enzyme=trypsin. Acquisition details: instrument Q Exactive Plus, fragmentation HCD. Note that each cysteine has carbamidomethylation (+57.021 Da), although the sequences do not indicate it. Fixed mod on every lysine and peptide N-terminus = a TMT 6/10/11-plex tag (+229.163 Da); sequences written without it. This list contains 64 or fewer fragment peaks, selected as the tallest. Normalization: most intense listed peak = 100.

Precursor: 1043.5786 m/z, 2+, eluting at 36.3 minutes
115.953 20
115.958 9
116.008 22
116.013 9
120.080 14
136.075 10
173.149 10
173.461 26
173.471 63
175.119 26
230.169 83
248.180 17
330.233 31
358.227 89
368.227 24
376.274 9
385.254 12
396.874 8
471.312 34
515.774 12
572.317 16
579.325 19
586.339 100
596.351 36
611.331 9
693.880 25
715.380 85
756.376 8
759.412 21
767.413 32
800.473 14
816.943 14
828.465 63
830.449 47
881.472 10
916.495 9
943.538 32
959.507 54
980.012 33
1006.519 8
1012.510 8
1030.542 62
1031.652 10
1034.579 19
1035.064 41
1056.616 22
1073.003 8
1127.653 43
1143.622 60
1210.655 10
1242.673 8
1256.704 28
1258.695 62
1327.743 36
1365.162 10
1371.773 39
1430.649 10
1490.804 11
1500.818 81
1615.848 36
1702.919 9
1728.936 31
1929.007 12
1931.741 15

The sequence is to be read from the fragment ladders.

The precursor is at m/z 1043.5786, its charge is 2+, and its neutral mass is 2085.143 Da.

Stepping through the y ions from the C-terminus, beginning from water plus a proton (19.018):
y1 175.119: +156.101 = R
y3 385.254: +210.135 = tentatively L/I + P, order unknown
y5 596.351: +211.097 = tentatively N + P, order unknown
y6 759.412: +163.061 = Y
y7 830.449: +71.037 = A
y8 943.538: +113.089 = L/I
y9 1056.616: +113.078 = L/I
y10 1127.653: +71.037 = A
y11 1258.695: +131.042 = M
y12 1371.773: +113.078 = L/I
y13 1500.818: +129.045 = E
y14 1615.848: +115.030 = D
y15 1728.936: +113.088 = L/I
Last y ion to whole peptide (MH+): 357.21 = Q with the terminal +229.16

b series (read from the N-terminus; start 1.007, a proton):
b1 358.227: +357.220 = Q with the terminal +229.16
b2 471.312: +113.085 = L/I
b3 586.339: +115.027 = D
b4 715.380: +129.041 = E
b5 828.465: +113.085 = L/I
b6 959.507: +131.042 = M
b7 1030.542: +71.035 = A
b8 1143.622: +113.080 = L/I
b9 1256.704: +113.082 = L/I
b10 1327.743: +71.039 = A
b11 1490.804: +163.061 = Y

These steps get as far as QLDELMALLAY<gap 211.097><gap 210.135>R, leaving the gaps open. I and L are not distinguished.

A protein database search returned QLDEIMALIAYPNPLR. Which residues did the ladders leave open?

- PN: calculated 211.096, observed 211.097
- PL: calculated 210.137, observed 210.135
Whole peptide: calculated 2085.150 Da, measured 2085.143.

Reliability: 0.99
Labelled peaks: {"136.075": "Y immonium", "175.119": "y1", "230.169": "tag ion", "330.233": "a1", "358.227": "b1", "368.227": "y3-NH3", "385.254": "y3", "471.312": "b2", "579.325": "y5-NH3", "586.339": "b3", "596.351": "y5", "715.380": "b4", "759.412": "y6", "800.473": "a5", "828.465": "b5", "830.449": "y7", "943.538": "y8", "959.507": "b6", "1030.542": "b7", "1034.579": "parent-H2O++", "1035.064": "parent-NH3++", "1056.616": "y9", "1127.653": "y10", "1143.622": "b8", "1256.704": "b9", "1258.695": "y11", "1327.743": "b10", "1371.773": "y12", "1490.804": "b11", "1500.818": "y13", "1615.848": "y14", "1728.936": "y15"}